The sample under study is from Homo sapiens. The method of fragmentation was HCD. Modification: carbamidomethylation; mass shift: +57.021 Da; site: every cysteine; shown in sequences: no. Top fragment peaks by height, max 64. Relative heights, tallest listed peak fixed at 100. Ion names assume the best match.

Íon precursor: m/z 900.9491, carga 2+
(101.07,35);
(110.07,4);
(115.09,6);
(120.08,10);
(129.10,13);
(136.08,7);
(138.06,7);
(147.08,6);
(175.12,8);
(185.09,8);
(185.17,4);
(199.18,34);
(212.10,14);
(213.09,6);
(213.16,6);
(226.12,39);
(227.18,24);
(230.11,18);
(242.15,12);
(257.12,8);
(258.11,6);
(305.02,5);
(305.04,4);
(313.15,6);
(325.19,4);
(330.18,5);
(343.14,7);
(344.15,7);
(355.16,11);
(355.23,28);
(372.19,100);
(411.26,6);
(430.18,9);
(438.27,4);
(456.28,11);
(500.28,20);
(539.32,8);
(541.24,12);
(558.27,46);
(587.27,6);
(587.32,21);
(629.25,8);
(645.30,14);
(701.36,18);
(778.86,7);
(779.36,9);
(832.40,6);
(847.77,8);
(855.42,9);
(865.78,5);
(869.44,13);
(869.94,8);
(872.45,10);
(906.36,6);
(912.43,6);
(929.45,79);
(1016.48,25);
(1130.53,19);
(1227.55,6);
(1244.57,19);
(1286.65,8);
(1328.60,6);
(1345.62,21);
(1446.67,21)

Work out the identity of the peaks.
101.07: imm. Q, 147.08: y1, 185.09: int(SP), 199.18: a2, 212.10: int(QT-H2O), 226.12: int(PQ), 227.18: b2, 230.11: int(QT), 242.15: int(LQ), 257.12: y2-H2O, 258.11: y2-NH3, 330.18: int(NSK), 343.14: int(PMN), 355.16: y3-NH3, 355.23: b3, 372.19: y3, 430.18: int(NSPM), 438.27: b4-H2O, 456.28: b4, 500.28: y4, 539.32: b5-H2O, 558.27: int(PMNSK), 587.32: y5, 701.36: y6, 778.86: y14-H2O 2+, 779.36: y14-NH3 2+, 832.40: y7, 855.42: b8-NH3, 872.45: b8, 912.43: y8-NH3, 929.45: y8, 1016.48: y9, 1130.53: y10, 1227.55: y11-NH3, 1244.57: y11, 1328.60: y12-NH3, 1345.62: y12, 1446.67: y13

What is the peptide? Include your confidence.
LLQTTNNSPMNSKPQQ, firm, 99%